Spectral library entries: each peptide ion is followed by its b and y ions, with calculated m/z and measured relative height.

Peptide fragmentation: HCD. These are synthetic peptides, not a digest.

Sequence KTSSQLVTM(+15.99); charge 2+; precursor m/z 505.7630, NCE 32
  m/z = 166.053, int = 729, ann = y(1)
  m/z = 230.150, int = 20, ann = b(2)
  m/z = 267.101, int = 999, ann = y(2)
  m/z = 317.182, int = 20, ann = b(3)
  m/z = 366.169, int = 50, ann = y(3)
  m/z = 423.240, int = 20, ann = b(8)^2+
  m/z = 479.253, int = 20, ann = y(4)
  m/z = 532.273, int = 100, ann = b(5)
  m/z = 645.357, int = 210, ann = b(6)
  m/z = 744.425, int = 200, ann = b(7)
  m/z = 845.473, int = 50, ann = b(8)

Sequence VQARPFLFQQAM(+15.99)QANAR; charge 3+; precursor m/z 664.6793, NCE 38
  m/z = 175.119, int = 383, ann = y(1)
  m/z = 228.134, int = 276, ann = b(2)
  m/z = 246.156, int = 181, ann = y(2)
  m/z = 276.666, int = 32, ann = b(5)^2+
  m/z = 299.171, int = 64, ann = b(3)
  m/z = 350.200, int = 64, ann = b(6)^2+
  m/z = 353.669, int = 42, ann = y(6)^2+
  m/z = 360.199, int = 276, ann = y(3)
  m/z = 406.742, int = 106, ann = b(7)^2+
  m/z = 431.236, int = 510, ann = y(4)
  m/z = 455.272, int = 425, ann = b(4)
  m/z = 480.277, int = 85, ann = b(8)^2+
  m/z = 544.306, int = 42, ann = b(9)^2+
  m/z = 552.325, int = 21, ann = b(5)
  m/z = 559.295, int = 638, ann = y(5)
  m/z = 643.854, int = 21, ann = b(11)^2+
  m/z = 647.322, int = 32, ann = y(11)^2+
  m/z = 699.394, int = 563, ann = b(6)
  m/z = 706.330, int = 266, ann = y(6)
  m/z = 777.367, int = 266, ann = y(7)
  m/z = 812.478, int = 999, ann = b(7)
  m/z = 905.426, int = 138, ann = y(8)
  m/z = 959.546, int = 489, ann = b(8)
  m/z = 1033.484, int = 42, ann = y(9)
  m/z = 1087.605, int = 234, ann = b(9)
  m/z = 1215.663, int = 42, ann = b(10)

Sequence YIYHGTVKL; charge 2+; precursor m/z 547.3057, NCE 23
  m/z = 132.102, int = 80, ann = y(1)
  m/z = 260.197, int = 220, ann = y(2)
  m/z = 277.155, int = 380, ann = b(2)
  m/z = 327.700, int = 20, ann = y(6)^2+
  m/z = 359.265, int = 20, ann = y(3)
  m/z = 409.232, int = 450, ann = y(7)^2+
  m/z = 440.218, int = 50, ann = b(3)
  m/z = 460.313, int = 20, ann = y(4)
  m/z = 465.774, int = 110, ann = y(8)^2+
  m/z = 481.758, int = 420, ann = b(8)^2+
  m/z = 517.334, int = 210, ann = y(5)
  m/z = 577.277, int = 130, ann = b(4)
  m/z = 654.393, int = 290, ann = y(6)
  m/z = 735.346, int = 110, ann = b(6)
  m/z = 817.457, int = 999, ann = y(7)
  m/z = 834.414, int = 759, ann = b(7)
  m/z = 930.541, int = 60, ann = y(8)
  m/z = 962.509, int = 100, ann = b(8)

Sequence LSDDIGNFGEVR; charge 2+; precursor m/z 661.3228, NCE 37
  m/z = 175.119, int = 180, ann = y(1)
  m/z = 201.123, int = 250, ann = b(2)
  m/z = 274.187, int = 270, ann = y(2)
  m/z = 316.150, int = 70, ann = b(3)
  m/z = 403.230, int = 20, ann = y(3)
  m/z = 431.177, int = 220, ann = b(4)
  m/z = 460.251, int = 160, ann = y(4)
  m/z = 607.320, int = 160, ann = y(5)
  m/z = 721.363, int = 130, ann = y(6)
  m/z = 778.384, int = 999, ann = y(7)
  m/z = 891.468, int = 310, ann = y(8)
  m/z = 1006.495, int = 170, ann = y(9)
  m/z = 1121.522, int = 180, ann = y(10)
  m/z = 1208.554, int = 180, ann = y(11)